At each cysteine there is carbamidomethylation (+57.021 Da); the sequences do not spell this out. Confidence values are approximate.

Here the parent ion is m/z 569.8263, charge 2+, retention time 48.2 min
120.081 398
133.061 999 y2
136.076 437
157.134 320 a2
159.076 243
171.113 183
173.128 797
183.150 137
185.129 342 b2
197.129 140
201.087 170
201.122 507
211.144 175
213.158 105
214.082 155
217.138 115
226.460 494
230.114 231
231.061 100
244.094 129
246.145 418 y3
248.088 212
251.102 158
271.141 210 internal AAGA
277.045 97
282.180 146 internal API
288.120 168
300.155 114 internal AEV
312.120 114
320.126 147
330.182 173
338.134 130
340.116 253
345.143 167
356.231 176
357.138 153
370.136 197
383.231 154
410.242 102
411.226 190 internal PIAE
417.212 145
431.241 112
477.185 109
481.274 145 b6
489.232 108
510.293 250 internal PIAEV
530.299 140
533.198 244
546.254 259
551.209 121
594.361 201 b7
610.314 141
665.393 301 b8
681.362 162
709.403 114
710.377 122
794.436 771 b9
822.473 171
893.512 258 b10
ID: IAAGAPIAEVLGG 0.98
PTMs: none
Formula: C51H87N13O16
Monoisotopic mass: 1137.6394 Da
Matched intensity: 34%
Backbone bonds with an ion: 7 of 12
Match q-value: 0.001
Observed mass: 1137.638 Da
Stretches of unproven order: I1-A2, A3-P6

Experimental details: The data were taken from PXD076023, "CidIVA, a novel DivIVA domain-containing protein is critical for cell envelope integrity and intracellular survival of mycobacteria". Sample details: organism: Mycobacterium smegmatis; material: cell lysate immunoprecipitate; treatment: anti-FLAG pull-down; time: 12 h growth. The protein sample was treated with trypsin for digestion. Instrument: orbitrap; fragmentation: HCD.